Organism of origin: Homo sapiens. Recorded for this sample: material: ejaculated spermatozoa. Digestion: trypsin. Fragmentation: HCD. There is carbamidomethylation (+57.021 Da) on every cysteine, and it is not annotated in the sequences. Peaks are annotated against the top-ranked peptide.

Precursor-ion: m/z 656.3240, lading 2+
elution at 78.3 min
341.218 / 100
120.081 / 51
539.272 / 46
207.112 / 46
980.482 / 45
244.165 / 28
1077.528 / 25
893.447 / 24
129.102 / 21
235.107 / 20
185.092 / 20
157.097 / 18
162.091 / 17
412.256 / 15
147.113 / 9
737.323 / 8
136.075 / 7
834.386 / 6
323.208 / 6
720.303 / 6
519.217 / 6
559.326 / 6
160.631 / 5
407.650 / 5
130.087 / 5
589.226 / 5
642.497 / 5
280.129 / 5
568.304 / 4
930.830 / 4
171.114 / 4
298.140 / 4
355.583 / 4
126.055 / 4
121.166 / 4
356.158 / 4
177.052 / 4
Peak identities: 147.113 (y1+ +K); 244.165 (y2+ +P); 341.218 (y3+ +P); 412.256 (y4+ +A); 559.326 (y5+ +F); 893.447 (y8+ +GNY); 980.482 (y9+ +S); 1077.528 (y10+ +P); 539.272 (y10++); 235.107 (b2+ +FS); 129.102 (y1-H2O+); 130.087 (y1-NH3+); 323.208 (y3-H2O+); 207.112 (a2+); 157.097 (SP-CO internal); 185.092 (SP internal); 356.158 (PSGN internal); 519.217 (PSGNY internal); 120.081 (Imm-F); 136.075 (Imm-Y)
Sequence: FSPSGNYFAPPK, probability 0.99
Theoretical neutral mass: 1310.6295 Da
Precursor error: +3.0 ppm
Explained intensity: 84%